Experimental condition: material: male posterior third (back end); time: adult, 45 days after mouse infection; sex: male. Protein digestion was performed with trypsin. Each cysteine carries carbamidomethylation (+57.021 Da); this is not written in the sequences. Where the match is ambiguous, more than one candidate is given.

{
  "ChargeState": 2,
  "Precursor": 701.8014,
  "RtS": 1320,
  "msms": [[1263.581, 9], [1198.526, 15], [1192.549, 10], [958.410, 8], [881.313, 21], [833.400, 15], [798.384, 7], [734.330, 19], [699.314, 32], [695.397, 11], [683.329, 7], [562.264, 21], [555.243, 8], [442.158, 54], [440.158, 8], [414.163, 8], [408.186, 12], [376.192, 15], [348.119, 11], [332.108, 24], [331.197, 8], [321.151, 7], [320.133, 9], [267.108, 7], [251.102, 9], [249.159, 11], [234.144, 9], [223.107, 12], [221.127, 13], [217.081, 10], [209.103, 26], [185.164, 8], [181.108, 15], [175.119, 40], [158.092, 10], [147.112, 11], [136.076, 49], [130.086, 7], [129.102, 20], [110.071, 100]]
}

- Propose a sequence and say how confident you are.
  SEDLCVHADSNR (very high, 99%)

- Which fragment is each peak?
  immonium H at 110.071; y1-NH3 at 158.092; y1 at 175.119; b2 at 217.081; b3 at 332.108; y3 at 376.192; y6 at 699.314; y7 at 798.384; y8 at 958.410

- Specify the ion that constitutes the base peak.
  The annotation at m/z 110.071 is immonium H, which stands for the immonium ion of histidine.

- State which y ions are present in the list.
  y1, y3, y6, y7 and y8.